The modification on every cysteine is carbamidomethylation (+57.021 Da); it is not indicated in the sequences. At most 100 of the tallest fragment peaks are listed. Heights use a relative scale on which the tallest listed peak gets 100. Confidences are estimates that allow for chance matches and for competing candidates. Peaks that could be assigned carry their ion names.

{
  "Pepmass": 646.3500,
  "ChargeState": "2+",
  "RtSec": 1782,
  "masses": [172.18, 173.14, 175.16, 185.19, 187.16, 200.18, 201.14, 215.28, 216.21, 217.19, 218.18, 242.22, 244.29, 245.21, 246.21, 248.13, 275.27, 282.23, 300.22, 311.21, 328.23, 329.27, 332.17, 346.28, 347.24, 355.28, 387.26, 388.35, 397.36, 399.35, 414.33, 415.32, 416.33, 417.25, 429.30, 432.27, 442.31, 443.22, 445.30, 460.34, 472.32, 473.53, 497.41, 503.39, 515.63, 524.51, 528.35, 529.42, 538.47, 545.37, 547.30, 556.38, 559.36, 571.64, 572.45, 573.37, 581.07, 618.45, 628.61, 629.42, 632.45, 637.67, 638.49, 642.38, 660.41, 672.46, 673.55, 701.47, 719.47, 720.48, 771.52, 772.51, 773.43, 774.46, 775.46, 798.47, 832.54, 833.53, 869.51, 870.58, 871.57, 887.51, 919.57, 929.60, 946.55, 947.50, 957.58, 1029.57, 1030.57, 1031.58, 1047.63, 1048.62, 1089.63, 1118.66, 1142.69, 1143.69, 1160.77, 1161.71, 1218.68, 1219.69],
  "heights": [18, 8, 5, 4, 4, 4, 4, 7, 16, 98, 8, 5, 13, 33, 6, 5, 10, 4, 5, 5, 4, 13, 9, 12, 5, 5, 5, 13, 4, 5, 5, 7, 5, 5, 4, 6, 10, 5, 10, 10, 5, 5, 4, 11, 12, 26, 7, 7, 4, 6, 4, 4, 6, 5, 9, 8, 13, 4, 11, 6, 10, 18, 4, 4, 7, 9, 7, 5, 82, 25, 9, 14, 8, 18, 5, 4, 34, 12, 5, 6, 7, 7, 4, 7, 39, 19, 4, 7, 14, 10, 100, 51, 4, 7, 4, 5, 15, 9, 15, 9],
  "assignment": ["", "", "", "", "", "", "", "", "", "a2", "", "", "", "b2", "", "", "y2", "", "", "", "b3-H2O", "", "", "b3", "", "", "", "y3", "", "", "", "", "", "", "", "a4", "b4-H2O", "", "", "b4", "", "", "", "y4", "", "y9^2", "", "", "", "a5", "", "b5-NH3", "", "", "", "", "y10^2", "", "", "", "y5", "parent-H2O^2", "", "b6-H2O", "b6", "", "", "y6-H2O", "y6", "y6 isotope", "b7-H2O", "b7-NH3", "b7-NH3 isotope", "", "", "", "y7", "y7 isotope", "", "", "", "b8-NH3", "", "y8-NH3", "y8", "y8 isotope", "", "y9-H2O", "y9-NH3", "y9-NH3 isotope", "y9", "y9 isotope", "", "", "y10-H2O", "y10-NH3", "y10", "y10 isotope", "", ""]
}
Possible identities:
1. MLTNISEDLKK (0.99)
Calculated monoisotopic mass: 1290.6853 Da | Explained intensity: 65% | Cleavages seen: 9 of 10 | Observed mass: 1290.685 Da | Order not fixed by the main ion series: none

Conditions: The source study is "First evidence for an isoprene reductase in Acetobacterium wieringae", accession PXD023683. Sample conditions: organism: enrichment culture (Acetobacterium wieringae and Comamonas sp.); material: cells; medium: H2/bicarbonate minimal medium; treatment: isoprene; time: 10 days. The peptides come from proteins digested with trypsin. Spectra were acquired by HCD fragmentation; the instrument was Orbitrap Fusion Lumos. Fragment tolerance: 0.5 m/z.